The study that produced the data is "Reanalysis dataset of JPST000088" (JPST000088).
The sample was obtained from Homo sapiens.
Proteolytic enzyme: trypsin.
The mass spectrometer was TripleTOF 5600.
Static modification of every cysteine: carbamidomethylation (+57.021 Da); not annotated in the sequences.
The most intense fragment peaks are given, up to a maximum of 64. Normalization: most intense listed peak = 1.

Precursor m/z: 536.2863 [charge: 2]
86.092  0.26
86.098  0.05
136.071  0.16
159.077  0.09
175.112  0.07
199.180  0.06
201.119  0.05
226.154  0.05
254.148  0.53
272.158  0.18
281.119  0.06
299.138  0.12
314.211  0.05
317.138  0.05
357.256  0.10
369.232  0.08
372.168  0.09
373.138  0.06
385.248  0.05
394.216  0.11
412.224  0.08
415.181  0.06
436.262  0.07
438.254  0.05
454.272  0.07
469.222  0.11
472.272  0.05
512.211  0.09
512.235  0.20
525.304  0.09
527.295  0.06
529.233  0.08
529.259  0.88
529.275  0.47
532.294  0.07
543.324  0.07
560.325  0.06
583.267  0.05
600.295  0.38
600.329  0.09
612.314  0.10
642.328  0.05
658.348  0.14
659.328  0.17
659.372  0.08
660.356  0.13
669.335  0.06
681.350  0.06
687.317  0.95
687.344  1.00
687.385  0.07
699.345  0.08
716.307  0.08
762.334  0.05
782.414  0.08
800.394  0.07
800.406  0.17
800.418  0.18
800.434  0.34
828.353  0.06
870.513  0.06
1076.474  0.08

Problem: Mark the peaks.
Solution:
86.10  immonium L/I
159.08  b2
254.15  b3-18
272.16  b3
314.21  int SLL
317.14  y2-18
385.25  b4
415.18  y3-17
454.27  b5-18
472.27  b5
512.24  y4-17
525.30  b6-18
529.26  y4
543.32  b6
583.27  y5-17
600.30  y5
687.32  y6
800.41  y7

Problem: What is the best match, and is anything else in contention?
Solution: ASLLSAPPCR
Confidence: 99%
Competing matches: none in contention

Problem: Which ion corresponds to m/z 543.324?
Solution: The ion b6 gives the peak at m/z 543.324; it corresponds to the first 6 residues (ASLLSA), charge 1+.

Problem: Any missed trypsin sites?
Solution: Zero.